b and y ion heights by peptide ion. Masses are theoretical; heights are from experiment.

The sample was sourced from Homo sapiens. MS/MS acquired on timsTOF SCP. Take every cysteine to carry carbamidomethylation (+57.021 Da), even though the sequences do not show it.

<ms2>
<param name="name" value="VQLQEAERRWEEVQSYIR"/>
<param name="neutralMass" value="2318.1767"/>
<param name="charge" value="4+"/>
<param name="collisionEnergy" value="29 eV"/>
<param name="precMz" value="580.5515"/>
<mz>777.887 765.425 666.357 538.298 341.218</mz>
<ab>0.983 0.828 0.578 0.948 1.000</ab>
<assignment>"b12^2+" "y6" "y5" "y4" "b3"</assignment>
</ms2>

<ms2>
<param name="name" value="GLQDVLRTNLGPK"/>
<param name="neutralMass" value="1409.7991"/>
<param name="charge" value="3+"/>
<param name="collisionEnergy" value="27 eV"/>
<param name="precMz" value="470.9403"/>
<mz>997.615 997.543 898.547 785.463 677.396 629.362 620.854 556.825 528.314 513.267 499.311 449.777 414.271 301.187 244.166</mz>
<ab>0.252 0.399 0.157 0.384 0.414 0.293 1.000 0.606 0.394 0.490 0.061 0.586 0.419 0.344 0.525</ab>
<assignment>"y9" "b9" "y8" "y7" "y12^2+" "y6" "y11^2+" "y10^2+" "y5" "b5" "y9^2+" "y8^2+" "y4" "y3" "y2"</assignment>
</ms2>